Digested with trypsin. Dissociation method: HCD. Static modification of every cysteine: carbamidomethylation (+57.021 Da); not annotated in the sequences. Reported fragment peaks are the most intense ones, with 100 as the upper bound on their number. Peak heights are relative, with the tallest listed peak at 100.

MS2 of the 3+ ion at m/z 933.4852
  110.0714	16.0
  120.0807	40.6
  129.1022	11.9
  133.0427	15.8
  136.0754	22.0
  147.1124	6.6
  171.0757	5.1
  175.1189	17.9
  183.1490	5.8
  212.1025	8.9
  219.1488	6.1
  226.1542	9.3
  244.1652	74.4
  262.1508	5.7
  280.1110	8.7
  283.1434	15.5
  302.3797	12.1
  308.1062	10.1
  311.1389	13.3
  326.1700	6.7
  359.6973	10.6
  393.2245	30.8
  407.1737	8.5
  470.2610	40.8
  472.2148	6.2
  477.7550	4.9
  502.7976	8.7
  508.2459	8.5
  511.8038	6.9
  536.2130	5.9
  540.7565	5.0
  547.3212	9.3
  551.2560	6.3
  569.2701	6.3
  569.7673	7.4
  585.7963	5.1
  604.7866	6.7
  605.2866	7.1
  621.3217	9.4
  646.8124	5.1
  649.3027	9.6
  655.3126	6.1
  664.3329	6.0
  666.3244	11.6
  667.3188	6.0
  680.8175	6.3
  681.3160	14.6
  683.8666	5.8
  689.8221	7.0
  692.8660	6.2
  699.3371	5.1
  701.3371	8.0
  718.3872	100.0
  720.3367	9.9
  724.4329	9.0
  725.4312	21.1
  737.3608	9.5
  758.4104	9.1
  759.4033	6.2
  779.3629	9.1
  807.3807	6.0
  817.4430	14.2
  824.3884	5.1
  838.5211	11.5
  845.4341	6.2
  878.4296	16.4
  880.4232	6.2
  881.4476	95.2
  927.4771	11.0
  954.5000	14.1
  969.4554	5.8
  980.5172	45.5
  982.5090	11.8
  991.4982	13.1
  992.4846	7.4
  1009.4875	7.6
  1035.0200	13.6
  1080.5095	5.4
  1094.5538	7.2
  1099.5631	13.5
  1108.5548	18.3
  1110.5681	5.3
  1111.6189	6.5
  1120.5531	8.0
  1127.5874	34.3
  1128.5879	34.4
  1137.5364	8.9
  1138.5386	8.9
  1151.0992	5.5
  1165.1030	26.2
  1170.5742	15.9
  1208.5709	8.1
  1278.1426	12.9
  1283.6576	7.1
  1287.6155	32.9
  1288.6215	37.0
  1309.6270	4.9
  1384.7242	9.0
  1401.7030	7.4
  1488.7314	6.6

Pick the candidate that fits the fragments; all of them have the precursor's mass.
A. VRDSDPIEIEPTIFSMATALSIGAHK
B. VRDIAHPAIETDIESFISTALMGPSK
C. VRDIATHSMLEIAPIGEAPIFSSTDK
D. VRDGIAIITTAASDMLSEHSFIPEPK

D

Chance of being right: 0.99
Fragment annotation: Imm-H (110.0714), b2-NH3²⁺ (120.0807), y1-H2O (129.1022), y1 (147.1124), y2-H2O (226.1542), y2 (244.1652), b5-H2O²⁺ (262.1508), y4 (470.2610), y8²⁺ (477.7550), b10-H2O²⁺ (511.8038), b11-H2O²⁺ (547.3212), y10²⁺ (585.7963), b14-H2O²⁺ (683.8666), b14²⁺ (692.8660), y12-NH3²⁺ (699.3371), b7 (725.4312), y7 (817.4430), b8 (838.5211), prec-H2O³⁺ (927.4771), y8 (954.5000), b19-H2O²⁺ (982.5090), b19²⁺ (991.4982), b20²⁺ (1035.0200), b21-H2O²⁺ (1099.5631), b21²⁺ (1108.5548), y21-H2O²⁺ (1120.5531), b22²⁺ (1165.1030), y10 (1170.5742), b24²⁺ (1278.1426), y11 (1283.6576), b14 (1384.7242)
Apparently also in the isolation window: YFAGNLASGGAAGATSLCFVYPLDFAR [z=3] - y1 (175.1189), b2 (311.1389), y3 (393.2245), y4 (508.2459), b6 (666.3244), y6 (718.3872), b7 (737.3608), b8 (824.3884), y7 (881.4476), y8 (980.5172), b12 (1080.5095), y9 (1127.5874), b13 (1137.5364), b14 (1208.5709), y10 (1287.6155), b15 (1309.6270)